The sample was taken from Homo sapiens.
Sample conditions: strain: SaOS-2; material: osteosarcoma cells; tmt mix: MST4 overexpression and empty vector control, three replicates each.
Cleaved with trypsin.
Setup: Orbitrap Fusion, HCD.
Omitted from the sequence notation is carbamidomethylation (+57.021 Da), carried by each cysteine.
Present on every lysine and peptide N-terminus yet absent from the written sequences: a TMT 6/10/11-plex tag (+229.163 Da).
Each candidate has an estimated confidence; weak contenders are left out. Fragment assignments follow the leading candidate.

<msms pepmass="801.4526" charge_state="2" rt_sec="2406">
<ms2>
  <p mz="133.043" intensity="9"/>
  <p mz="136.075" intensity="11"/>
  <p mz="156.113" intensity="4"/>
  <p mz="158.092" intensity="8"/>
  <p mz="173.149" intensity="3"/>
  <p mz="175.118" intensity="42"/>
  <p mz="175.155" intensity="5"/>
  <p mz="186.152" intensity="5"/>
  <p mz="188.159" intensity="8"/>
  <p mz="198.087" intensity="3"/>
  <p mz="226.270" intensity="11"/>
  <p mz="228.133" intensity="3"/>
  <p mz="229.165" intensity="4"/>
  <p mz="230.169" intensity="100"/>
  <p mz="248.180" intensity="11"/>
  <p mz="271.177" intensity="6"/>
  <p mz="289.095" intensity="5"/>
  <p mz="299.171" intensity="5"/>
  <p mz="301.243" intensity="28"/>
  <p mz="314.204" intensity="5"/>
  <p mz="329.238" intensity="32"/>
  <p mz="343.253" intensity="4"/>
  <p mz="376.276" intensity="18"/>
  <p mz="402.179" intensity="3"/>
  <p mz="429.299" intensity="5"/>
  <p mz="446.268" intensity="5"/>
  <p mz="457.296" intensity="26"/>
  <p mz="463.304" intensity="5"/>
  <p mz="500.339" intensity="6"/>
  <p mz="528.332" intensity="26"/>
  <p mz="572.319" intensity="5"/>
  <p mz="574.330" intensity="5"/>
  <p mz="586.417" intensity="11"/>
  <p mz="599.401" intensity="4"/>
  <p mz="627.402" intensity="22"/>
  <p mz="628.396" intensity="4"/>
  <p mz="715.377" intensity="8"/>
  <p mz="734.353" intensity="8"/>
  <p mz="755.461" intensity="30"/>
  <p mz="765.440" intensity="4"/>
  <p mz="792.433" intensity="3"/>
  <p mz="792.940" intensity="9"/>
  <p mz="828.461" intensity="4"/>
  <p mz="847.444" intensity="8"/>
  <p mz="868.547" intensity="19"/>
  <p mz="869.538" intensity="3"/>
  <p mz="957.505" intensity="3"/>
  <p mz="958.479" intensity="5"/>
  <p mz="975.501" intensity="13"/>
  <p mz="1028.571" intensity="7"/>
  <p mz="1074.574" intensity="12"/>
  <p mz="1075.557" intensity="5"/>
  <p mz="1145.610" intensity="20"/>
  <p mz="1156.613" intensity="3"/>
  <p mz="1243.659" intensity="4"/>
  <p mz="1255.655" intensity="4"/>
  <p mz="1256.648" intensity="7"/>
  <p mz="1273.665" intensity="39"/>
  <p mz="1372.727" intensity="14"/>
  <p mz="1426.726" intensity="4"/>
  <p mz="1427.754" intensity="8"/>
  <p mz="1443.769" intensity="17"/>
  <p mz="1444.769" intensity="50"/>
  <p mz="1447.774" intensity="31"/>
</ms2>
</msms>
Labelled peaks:
intact tag	230.169
y(1)	175.118
y(11)	1273.665
b(1)	329.238
b(5)	755.461
a(1)	301.243
b(2)	457.296
b(3)	528.332
b(4)	627.402
y(10)	1145.610
b(6)	868.547
y(8)	975.501
y(9)	1074.574
precursor-NH3^2+	792.940
imm C(cam)	133.043
y(7)	847.444
y(6)	734.353
y(1)-NH3	158.092
b(7)	1028.571
y(11)-NH3	1256.648
a(3)	500.339
y(2)-NH3	271.177
internal CQ	289.095
internal QAV	299.171
a(2)	429.299
y(8)-NH3	958.479
y(4)	446.268
y(5)	574.330
b(9)	1243.659
y(11)-H2O	1255.655
internal QLC	402.179
internal VQ	228.133
Peptide: VQAVQLCQSALR
Confidence in the match: almost certain, 99%
Precursor error: -1.0 ppm | Explained intensity: 65% | Cleavages seen: 10 of 11 | Neutral mass: 1600.891 Da | Residues whose order the peaks leave open: A10-L11